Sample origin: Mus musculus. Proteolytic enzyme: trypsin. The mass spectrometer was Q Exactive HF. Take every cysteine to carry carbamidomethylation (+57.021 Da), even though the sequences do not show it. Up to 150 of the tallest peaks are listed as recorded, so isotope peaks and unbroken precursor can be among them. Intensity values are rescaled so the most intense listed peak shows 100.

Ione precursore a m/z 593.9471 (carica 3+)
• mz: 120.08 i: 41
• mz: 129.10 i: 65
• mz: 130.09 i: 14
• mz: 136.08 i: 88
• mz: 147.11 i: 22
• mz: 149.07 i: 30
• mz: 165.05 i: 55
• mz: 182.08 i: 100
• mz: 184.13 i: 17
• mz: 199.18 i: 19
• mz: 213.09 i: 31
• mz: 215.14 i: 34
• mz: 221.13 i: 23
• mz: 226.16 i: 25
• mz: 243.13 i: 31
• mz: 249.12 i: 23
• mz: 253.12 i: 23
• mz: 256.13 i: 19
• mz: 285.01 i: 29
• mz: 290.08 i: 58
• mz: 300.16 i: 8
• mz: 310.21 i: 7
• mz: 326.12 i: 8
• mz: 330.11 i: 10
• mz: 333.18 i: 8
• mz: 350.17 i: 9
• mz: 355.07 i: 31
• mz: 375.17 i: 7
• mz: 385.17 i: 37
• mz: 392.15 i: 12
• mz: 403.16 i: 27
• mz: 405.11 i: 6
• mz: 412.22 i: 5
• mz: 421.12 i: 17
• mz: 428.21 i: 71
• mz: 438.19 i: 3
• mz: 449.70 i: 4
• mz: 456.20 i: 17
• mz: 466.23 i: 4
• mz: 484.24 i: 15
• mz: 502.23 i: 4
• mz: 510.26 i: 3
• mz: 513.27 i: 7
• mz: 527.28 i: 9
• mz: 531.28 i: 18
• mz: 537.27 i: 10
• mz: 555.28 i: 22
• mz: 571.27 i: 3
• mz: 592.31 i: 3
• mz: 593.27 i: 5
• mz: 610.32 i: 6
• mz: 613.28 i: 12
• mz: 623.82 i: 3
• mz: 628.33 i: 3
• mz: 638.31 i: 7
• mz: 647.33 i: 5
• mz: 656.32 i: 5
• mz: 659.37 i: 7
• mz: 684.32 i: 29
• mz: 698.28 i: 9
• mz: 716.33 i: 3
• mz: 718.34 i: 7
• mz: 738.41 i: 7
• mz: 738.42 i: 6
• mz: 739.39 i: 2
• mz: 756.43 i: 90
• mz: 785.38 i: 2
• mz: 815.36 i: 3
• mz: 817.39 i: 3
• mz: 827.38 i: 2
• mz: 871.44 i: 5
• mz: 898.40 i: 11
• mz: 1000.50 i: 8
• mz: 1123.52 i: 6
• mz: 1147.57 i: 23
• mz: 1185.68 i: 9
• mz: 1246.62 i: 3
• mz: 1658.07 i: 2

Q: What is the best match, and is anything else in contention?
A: MCEIVFEDPKTPGEK (99%)

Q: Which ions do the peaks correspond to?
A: imm(F) (120.08) | y1-H2O (129.10) | y1-NH3 (130.09) | y1 (147.11) | y3 (333.18) | y4-H2O (412.22) | b3 (421.12) | y5-H2O (513.27) | y5 (531.28) | y11^2+ (623.82) | y6 (659.37) | y7-H2O (738.42) | y7 (756.43) | y8 (871.44) | y9 (1000.50) | y10 (1147.57)

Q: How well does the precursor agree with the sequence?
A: The deviation from the calculated m/z of 593.9479 is -1.4 ppm.

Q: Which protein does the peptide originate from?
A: Bifunctional glutamate/proline--tRNA ligase (Eprs1, Q8CGC7), residues 1251 to 1265.